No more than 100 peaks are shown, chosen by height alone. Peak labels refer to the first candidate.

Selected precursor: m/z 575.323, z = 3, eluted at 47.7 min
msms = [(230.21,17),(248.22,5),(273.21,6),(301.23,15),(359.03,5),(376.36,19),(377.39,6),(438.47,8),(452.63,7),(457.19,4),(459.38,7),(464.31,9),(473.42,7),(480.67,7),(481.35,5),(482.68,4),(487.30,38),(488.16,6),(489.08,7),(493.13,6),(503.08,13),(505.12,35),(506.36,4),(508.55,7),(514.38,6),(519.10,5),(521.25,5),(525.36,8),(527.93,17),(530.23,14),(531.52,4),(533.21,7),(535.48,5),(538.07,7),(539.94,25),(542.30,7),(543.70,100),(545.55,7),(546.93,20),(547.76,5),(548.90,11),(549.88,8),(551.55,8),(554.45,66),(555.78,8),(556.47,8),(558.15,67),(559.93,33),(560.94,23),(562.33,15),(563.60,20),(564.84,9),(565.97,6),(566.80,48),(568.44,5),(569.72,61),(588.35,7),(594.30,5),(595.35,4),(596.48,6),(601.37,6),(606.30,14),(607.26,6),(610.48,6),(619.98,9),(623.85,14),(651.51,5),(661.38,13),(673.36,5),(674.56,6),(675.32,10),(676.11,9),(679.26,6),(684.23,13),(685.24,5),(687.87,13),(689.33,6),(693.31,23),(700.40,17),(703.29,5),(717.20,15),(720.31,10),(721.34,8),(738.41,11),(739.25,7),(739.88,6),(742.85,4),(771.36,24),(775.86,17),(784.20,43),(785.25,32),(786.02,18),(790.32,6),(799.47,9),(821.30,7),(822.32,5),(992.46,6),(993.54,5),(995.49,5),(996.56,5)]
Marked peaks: 376.36: y1, 505.12: y2, 606.30: y3, 720.31: y4, 821.30: y5, 457.19: b2, 554.45: b3, 717.20: b4, 503.08: b6(2+), 559.93: b7(2+), 675.32: b9(2+), 588.35: y3-H2O, 700.40: b4-NH3, 569.72: precursor-H2O(3+), 377.39: y1+i, 607.26: y3+i
Top hit: [+229.1629]-RAPYWTNTEK[+229.1629] (99%)
PTMs: a TMT 6/10/11-plex tag on the N-terminus and a TMT 6/10/11-plex tag on K10
Formula: C73[13C]8H124N18[15N]2O21
Bond coverage: 8 of 9
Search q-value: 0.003
Stretches of unproven order: R1-A2

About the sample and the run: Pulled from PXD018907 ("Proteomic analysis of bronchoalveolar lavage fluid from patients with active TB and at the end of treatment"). Origin (species): Homo sapiens. Sample conditions: material: bronchoalveolar lavage fluid supernatant; mixed groups: active TB pretreatment and end of treatment in one TMT set; extract: albumin and IgG depleted, C18 StageTip fractionated peptides; fraction: fraction 6. Digestion was done with trypsin. Fragmentation by CID; spectra measured on Orbitrap Fusion Lumos. Fragment tolerance: 0.5 m/z.